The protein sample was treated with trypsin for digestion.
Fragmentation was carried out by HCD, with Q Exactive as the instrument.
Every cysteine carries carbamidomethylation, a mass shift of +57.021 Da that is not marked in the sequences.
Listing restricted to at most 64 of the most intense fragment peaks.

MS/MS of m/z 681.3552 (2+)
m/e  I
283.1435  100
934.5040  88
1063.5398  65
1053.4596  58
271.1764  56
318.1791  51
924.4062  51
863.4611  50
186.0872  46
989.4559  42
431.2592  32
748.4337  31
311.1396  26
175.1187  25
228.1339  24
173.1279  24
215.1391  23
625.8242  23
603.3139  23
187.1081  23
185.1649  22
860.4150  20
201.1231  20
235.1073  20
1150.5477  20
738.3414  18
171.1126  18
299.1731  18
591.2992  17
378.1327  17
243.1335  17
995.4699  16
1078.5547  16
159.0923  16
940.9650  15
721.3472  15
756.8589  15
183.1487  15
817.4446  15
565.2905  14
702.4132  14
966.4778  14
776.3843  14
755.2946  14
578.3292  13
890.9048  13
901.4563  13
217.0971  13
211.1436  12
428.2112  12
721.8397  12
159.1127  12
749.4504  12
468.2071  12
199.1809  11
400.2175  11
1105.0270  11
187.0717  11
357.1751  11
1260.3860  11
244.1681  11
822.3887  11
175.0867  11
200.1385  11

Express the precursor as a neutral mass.
Take the m/z, subtract 1.00728, multiply what remains by 2, and you get 1360.696 Da.

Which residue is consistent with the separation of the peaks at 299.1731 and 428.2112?
Spacing 129.0381 -> glutamate (E), residue mass 129.0426.

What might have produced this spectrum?
AGGLEAN[Deamidated]GLFIGNK
How sure: 99%
Other candidates: none

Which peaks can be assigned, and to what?
y3 +GNK at 318.1791, y4 +I at 431.2592, y5 +F at 578.3292, y7 +GL at 748.4337, y8 +N[Deamidated] at 863.4611, y9 +A at 934.5040, y10 +E at 1063.5398, b3 +AGG at 186.0872, b4 +L at 299.1731, b5 +E at 428.2112, a4 at 271.1764, a5 at 400.2175, internal-GGL at 228.1339, internal-GGLE at 357.1751

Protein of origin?
Uncharacterized protein aq_1439 (aq_1439, O67428), residues 480 to 493.

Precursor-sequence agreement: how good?
The m/z calculates to 681.3566, so the error is -2.1 ppm.

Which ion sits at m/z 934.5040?
m/z 934.5040 is due to y9, that is, the last 9 residues (ANGLFIGNK), charge 1+.